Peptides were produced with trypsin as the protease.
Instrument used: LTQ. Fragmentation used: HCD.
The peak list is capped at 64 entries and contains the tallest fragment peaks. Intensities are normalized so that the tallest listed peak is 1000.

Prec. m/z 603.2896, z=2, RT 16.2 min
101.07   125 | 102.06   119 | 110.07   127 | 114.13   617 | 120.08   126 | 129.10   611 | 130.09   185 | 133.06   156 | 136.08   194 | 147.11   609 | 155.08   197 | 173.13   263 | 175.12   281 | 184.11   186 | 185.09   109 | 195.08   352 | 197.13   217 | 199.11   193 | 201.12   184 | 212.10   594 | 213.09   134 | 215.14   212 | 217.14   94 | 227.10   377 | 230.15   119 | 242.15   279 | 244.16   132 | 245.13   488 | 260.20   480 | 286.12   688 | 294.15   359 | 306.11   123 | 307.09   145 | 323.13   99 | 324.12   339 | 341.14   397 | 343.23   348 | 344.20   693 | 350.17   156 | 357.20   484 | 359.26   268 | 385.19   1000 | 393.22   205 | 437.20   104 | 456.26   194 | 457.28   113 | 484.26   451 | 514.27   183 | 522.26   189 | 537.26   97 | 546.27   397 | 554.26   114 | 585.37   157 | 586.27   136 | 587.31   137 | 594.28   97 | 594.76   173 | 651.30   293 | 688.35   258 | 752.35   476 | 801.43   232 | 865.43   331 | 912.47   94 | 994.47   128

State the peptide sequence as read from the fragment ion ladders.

A neutral mass of 1204.565 Da follows from the precursor at m/z 603.2896 with charge 2+.

Reading from the C-terminal end, the y series starts at water plus a proton (19.018):
y1 147.11: +128.09 = K
y2 294.15: +147.04 = M(+15.99)
y3 393.22: +99.07 = V
y4 522.26: +129.04 = E
y5 651.30: +129.04 = E
y6 752.35: +101.05 = T
y7 865.43: +113.08 = L/I
y8 994.47: +129.04 = E
From: last y ion; to: whole peptide (MH+); difference: 211.10 = a gap that fits N + P (order open)

Take a proton (1.007) as the start and read the b series from the N-terminus:
b2 212.10: +211.09 = a gap that fits N + P (order open)
b3 341.14: +129.04 = E

Combined: (211.09 Da)ELTEEVM[Oxidation]K. These steps give only the mass of each gap. Each L may be isoleucine.

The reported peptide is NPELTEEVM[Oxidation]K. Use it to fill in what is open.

211.09 = NP (calculated 211.096)
Peptide mass: 1204.565 Da (calculated).

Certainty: very strong, 99%
Peak labels: 147.11 (y1), 294.15 (y2), 393.22 (y3), 522.26 (y4), 651.30 (y5), 752.35 (y6), 865.43 (y7), 994.47 (y8), 546.27 (y9++), 212.10 (b2), 341.14 (b3), 129.10 (y1-H2O), 130.09 (y1-NH3), 230.15 (y2-CH4SO), 587.31 (y5-CH4SO), 688.35 (y6-CH4SO), 801.43 (y7-CH4SO), 514.27 (y9-CH4SO++), 195.08 (b2-NH3), 323.13 (b3-H2O), 324.12 (b3-NH3), 437.20 (b4-NH3), 537.26 (b5-H2O), 184.11 (a2), 594.28 (precursor-H2O++), 102.06 (E immonium)